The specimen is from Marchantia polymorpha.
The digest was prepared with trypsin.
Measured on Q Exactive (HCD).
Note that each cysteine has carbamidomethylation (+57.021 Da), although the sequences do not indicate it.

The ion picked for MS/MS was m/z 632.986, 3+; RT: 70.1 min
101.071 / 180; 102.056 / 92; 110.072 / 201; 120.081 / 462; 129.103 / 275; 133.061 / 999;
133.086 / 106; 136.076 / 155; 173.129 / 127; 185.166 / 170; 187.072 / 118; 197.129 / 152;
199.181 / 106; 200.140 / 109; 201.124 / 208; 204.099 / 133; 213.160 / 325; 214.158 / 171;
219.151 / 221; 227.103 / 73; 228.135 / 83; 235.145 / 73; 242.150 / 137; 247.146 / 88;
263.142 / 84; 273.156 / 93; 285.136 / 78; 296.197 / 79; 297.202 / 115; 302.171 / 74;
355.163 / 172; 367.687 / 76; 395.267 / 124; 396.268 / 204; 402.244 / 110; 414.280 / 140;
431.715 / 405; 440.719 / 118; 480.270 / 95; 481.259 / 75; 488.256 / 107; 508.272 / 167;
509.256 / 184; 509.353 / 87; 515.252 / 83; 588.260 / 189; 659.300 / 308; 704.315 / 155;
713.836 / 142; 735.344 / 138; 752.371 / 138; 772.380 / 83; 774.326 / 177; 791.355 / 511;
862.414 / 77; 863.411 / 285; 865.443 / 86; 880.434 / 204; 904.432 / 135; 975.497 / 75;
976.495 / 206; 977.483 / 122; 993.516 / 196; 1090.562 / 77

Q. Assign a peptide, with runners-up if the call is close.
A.
  QLFHPEQLISGKEDAAN | very strong

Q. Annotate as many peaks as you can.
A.
mz,ion
133.061,y1
791.355,y8
120.081,immonium F
431.715,b7-H2O 2+
863.411,b7-NH3
201.124,int. IS
976.495,b8-NH3
880.434,b7
110.072,immonium H
993.516,b8
509.256,y10 2+
101.071,a1
774.326,y8-NH3
355.163,int. PEQ
214.158,a2
508.272,b4-H2O
704.315,y7
735.344,b6-NH3
752.371,b6
242.150,b2
904.432,y9
204.099,y2
173.129,int. IS-CO
440.719,b7 2+
187.072,y2-NH3
488.256,b8-H2O 2+
273.156,int. SGK
102.056,immonium E
285.136,int. FH
862.414,b7-H2O
367.687,b6-H2O 2+
975.497,b8-H2O
227.103,int. PE

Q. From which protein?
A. Tubulin alpha chain (AXG93_3042s1030, A0A176VU08), residues 85 to 101 (shared; other genes: 7).

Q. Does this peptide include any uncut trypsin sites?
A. Yes; the enzyme missed 1, after K12.